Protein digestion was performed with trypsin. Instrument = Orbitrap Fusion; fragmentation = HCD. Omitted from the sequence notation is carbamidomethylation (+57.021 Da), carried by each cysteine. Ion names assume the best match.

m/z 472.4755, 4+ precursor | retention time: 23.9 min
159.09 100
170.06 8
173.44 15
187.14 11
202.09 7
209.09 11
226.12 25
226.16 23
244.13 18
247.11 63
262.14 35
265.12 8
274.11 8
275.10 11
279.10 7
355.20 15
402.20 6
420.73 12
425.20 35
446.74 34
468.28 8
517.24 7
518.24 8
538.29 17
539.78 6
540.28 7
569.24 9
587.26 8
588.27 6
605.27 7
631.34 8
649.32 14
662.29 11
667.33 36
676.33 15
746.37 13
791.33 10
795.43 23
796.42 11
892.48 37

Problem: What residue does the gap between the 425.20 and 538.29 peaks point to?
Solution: Here the gap is 113.09, a match for leucine or isoleucine (L/I) with its residue mass of 113.08.

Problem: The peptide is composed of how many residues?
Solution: Residues: 15.

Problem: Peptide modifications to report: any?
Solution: No modification to report.

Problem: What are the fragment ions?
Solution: 159.09 = immonium W, 226.16 = internal PK, 244.13 = y2-H2O, 262.14 = y2, 265.12 = a2, 274.11 = internal SGE, 275.10 = b2-H2O, 279.10 = internal YD, 355.20 = internal PKE, 402.20 = internal KSGE, 425.20 = y3, 446.74 = y7++, 468.28 = internal PKEI, 538.29 = y4, 539.78 = y8++, 540.28 = y8++ iso1, 605.27 = b5-H2O, 649.32 = y5-H2O, 667.33 = y5, 676.33 = y11++, 746.37 = internal PKEIYD, 791.33 = b7-H2O, 795.43 = y6, 892.48 = y7

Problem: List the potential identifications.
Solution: EYDKSGEWPKEIYDK
Probability correct: 99%

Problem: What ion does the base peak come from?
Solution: The signal at m/z 159.09 is annotated immonium W: the immonium ion of tryptophan.

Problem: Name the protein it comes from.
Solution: Acyl-CoA dehydrogenase, C-terminal domain protein (acdA, D5REL3), residues 30 to 44.

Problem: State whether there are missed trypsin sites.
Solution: It contains 2, located after K4 and K10.

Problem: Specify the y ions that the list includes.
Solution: y2, y3, y4, y5, y6, y7, y8 and y11.